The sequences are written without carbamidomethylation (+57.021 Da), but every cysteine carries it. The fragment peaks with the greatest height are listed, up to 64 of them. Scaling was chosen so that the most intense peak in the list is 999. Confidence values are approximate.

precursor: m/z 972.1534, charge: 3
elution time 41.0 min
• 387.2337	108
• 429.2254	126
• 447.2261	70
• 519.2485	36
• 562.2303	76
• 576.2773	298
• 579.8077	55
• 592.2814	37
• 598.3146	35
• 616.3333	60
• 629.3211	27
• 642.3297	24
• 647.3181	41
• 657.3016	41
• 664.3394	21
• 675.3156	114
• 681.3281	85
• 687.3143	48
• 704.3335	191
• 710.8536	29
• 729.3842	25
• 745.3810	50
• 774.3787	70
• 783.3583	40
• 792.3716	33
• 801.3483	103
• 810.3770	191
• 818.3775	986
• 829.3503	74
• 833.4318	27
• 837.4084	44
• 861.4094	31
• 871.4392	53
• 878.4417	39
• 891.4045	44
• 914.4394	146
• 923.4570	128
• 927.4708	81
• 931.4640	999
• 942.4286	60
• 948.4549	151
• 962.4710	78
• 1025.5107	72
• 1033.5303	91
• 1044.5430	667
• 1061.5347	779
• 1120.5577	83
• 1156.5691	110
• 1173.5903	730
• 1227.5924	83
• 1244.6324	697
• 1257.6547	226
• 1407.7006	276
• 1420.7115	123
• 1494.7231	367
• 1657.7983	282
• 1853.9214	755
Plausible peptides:
* SSLVTQGM(ox)QIPVYSYAEIINQGQESR - 99%
Molecular formula: C125H200N34O44S | Calculated mass: 2913.4178 Da | Explained intensity: 81% | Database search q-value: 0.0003 | Precursor neutral mass: 2913.438 Da | Order not shown by the fragments: S1-Q6, G7-Q9, P11-V12, Q23-R26
Assigned peaks: 447.2261 internal PVYS, 519.2485 y4, 576.2773 y5, 598.3146 b6-H2O, 616.3333 b6, 681.3281 internal PVYSYA, 687.3143 y6-NH3, 704.3335 y6, 801.3483 y7-NH3, 818.3775 y7, 914.4394 y8-NH3, 927.4708 y16 2+, 931.4640 y8, 948.4549 b9, 1044.5430 y9, 1061.5347 b10, 1156.5691 y10-NH3, 1173.5903 y10, 1227.5924 y11-NH3, 1244.6324 y11, 1257.6547 b12, 1407.7006 y12, 1420.7115 b13, 1494.7231 y13, 1657.7983 y14, 1853.9214 y16

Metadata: Origin (species): Arabidopsis thaliana. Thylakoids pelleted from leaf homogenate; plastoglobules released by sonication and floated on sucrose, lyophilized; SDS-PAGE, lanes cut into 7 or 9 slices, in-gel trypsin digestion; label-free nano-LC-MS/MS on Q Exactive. Peptides were generated by digestion with trypsin. The experiment used Q Exactive as its mass spectrometer.